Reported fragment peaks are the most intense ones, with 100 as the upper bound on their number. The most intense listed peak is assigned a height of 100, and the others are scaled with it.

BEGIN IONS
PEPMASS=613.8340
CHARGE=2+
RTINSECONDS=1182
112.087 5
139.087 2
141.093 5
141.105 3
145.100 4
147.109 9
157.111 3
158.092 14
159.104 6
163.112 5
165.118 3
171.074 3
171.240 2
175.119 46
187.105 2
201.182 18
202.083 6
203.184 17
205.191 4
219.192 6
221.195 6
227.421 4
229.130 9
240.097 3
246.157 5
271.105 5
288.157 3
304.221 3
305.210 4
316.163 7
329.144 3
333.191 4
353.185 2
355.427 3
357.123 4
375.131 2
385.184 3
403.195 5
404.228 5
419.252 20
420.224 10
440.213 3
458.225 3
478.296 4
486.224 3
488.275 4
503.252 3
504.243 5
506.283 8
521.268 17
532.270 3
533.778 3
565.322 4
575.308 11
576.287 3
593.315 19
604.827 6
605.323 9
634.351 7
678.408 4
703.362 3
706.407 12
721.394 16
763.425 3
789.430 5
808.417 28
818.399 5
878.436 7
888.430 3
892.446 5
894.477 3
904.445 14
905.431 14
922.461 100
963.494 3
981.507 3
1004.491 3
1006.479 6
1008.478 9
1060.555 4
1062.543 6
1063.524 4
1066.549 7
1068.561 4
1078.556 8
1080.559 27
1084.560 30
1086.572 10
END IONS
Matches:
1) (itraq8)-NSSITSSAR (very high)
Monoisotopic mass: 1225.6569 Da
Matched intensity: 42%
Neutral mass: 1225.653 Da
Residues the ladder does not order: none
Marked peaks:
- 175.119: y1
- 808.417: y8
- 419.252: b1
- 593.315: b3
- 521.268: y5
- 721.394: y7
- 158.092: y1-NH3
- 706.407: b4
- 575.308: b3-H2O
- 420.224: y4
- 605.323: parent-NH3(2+)
- 229.130: y2-NH3
- 506.283: b2
- 316.163: y3-NH3
- 634.351: y6
- 604.827: parent-H2O(2+)
- 112.087: R-NH3 immonium
- 403.195: y4-NH3
- 789.430: b5-H2O
- 504.243: y5-NH3
- 246.157: y2
- 678.408: a4
- 478.296: a2
- 333.191: y3
- 565.322: a3
- 488.275: b2-H2O
- 963.494: b7-H2O
- 576.287: b3-NH3
- 894.477: b6
- 503.252: y5-H2O
- 981.507: b7
- 288.157: internal SSI
- 703.362: y7-H2O

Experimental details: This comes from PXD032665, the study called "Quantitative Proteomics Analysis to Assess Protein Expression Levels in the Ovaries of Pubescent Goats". Organism: Capra hircus. Conditions of this sample: strain: Anhui white goat; material: ovary; itraq mix: prepubertal and pubertal ovaries. The digest was prepared with trypsin. Data acquired on Q Exactive HF.